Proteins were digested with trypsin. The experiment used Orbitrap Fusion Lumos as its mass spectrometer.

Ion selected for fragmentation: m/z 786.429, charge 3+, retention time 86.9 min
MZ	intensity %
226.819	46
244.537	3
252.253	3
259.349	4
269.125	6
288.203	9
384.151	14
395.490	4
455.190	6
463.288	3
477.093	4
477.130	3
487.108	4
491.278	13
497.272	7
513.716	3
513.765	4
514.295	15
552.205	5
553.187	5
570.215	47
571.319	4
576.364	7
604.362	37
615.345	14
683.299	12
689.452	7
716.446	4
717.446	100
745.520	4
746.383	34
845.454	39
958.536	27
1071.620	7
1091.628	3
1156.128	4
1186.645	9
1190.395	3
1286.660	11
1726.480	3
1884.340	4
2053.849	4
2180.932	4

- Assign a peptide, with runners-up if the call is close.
  (+304.21)-GEILPGNDADLLVMTPELR - secure

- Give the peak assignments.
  {"288.203": "y(2)", "514.295": "y(4)", "615.345": "y(5)", "746.383": "y(6)", "845.454": "y(7)", "958.536": "y(8)", "1071.620": "y(9)", "1186.645": "y(10)", "491.278": "b(2)", "604.362": "b(3)", "717.446": "b(4)", "1286.660": "b(10)", "497.272": "y(4)-NH3", "576.364": "a(3)", "689.452": "a(4)", "269.125": "int(PGN)", "384.151": "int(PGND)", "455.190": "int(PGNDA)", "570.215": "int(PGNDAD)"}

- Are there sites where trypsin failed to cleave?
  Zero.